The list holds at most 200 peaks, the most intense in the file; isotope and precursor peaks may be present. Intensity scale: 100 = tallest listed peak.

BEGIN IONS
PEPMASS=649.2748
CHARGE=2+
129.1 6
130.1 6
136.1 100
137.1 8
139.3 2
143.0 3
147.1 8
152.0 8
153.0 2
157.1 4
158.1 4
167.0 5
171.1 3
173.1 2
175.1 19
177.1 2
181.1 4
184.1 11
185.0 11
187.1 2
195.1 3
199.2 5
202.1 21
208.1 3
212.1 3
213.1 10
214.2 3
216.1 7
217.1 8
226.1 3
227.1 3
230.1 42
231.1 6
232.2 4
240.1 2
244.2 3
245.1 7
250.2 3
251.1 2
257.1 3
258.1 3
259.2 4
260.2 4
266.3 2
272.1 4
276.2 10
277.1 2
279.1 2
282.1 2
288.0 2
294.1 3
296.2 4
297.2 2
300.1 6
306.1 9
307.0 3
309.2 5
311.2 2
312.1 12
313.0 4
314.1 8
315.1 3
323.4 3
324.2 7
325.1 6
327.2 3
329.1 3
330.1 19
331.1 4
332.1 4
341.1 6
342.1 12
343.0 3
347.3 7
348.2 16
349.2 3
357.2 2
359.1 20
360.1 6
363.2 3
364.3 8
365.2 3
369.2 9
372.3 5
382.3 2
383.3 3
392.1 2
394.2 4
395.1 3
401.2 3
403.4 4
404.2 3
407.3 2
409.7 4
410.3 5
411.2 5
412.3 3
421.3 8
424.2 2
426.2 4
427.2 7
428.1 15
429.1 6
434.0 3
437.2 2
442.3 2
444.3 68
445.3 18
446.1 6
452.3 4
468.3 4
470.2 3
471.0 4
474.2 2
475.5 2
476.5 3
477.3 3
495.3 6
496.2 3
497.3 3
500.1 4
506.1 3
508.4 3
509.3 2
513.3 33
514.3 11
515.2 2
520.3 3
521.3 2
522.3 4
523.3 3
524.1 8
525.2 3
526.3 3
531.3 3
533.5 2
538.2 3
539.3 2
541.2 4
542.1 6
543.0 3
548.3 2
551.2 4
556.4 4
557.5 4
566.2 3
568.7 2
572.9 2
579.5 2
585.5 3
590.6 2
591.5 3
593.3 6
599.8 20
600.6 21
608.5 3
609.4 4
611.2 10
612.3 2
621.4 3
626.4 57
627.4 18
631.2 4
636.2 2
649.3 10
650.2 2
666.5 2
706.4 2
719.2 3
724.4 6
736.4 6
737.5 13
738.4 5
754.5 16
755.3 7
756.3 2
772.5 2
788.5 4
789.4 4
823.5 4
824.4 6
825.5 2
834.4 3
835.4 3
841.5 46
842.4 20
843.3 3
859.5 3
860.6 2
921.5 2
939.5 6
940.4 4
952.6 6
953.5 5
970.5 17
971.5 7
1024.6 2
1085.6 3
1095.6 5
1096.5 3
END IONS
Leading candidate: NDESQLS(+79.97)PATR
Estimated confidence: 99%
PTMs: phosphorylation on S7
Chemical formula: C48H81N16O24P
Monoisotopic mass: 1296.5347 Da
Share of listed intensity explained: 42%
Bond coverage: 7 of 10
Residues the ladder does not order: N1-D2, S4-L6
Fragment assignments:
- y1, 175.1
- y2, 276.2
- y3, 347.3
- y4, 444.3
- y5, 611.2
- y5 2+, 306.1
- y8, 939.5
- b2, 230.1
- b3, 359.1
- y3-NH3, 330.1
- y5-H3PO4, 513.3
- y6-H3PO4, 626.4
- y7-H3PO4, 754.5
- y8-H3PO4, 841.5
- y9-H3PO4, 970.5
- y10-H3PO4, 1085.6
- b2-NH3, 213.1
- b3-H2O, 341.1
- b3-NH3, 342.1
- b4-H2O, 428.1
- a2, 202.1
- parent-H3PO4 2+, 600.6
- b3 M+1, 360.1
- y4 M+1, 445.3
- y5-H3PO4 M+1, 514.3
- y5 M+1, 612.3
- y6-H3PO4 M+1, 627.4
- y7-H3PO4 M+1, 755.3
- y8-H3PO4 M+1, 842.4
- y8 M+1, 940.4
- y9-H3PO4 M+1, 971.5

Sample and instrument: Sampled organism(s): Mus musculus. Mass spectrometer used: Orbitrap Fusion Lumos. Fragments were measured at unit resolution, so match them within 0.5 m/z.